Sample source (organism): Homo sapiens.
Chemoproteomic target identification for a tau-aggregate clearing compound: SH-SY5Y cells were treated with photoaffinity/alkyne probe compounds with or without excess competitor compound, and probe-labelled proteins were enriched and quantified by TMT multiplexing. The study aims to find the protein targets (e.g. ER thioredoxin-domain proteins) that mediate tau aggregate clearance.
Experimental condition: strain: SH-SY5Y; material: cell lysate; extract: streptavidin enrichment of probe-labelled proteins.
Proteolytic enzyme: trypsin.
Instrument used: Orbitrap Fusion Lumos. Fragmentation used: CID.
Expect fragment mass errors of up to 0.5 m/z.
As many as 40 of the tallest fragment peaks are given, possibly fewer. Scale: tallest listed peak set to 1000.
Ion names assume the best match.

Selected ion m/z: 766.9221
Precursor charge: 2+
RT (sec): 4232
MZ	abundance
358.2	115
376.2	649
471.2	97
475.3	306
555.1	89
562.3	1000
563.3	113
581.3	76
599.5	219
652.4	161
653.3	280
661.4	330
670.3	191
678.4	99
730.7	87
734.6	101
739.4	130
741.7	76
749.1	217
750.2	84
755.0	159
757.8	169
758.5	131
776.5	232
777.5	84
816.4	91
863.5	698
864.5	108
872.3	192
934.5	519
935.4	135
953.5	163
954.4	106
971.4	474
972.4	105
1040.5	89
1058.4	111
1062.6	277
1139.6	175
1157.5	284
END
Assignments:
y3	562.3
y6	863.5
y1	376.2
y7	934.5
b9	971.4
y4	661.4
y2	475.3
b11	1157.5
b6-NH3	653.3
y8	1062.6
y5	776.5
b8	872.3
b6	670.3
b11-H2O	1139.6
parent-H2O++	757.8
b9-H2O	953.5
b6-H2O	652.4
y7 isotope	935.4
b7-H2O	739.4
b3	358.2
y3 isotope	563.3
b10	1058.4
y6 isotope	864.5
b9 isotope	972.4
b4	471.2
b10-H2O	1040.5
y5 isotope	777.5
b5-H2O	581.3
Peptide matches:
- LDELQASDVSVK[TMT6plex], probability 99%
Chemical formula: C63[13C]4H114N15[15N]O24
Theoretical neutral mass: 1531.8296 Da
Intensity explained: 83%
Backbone bonds with an ion: 9 of 11
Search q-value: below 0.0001
Source protein: Nucleoprotein TPR (TPR, P12270)
Residues: 166-177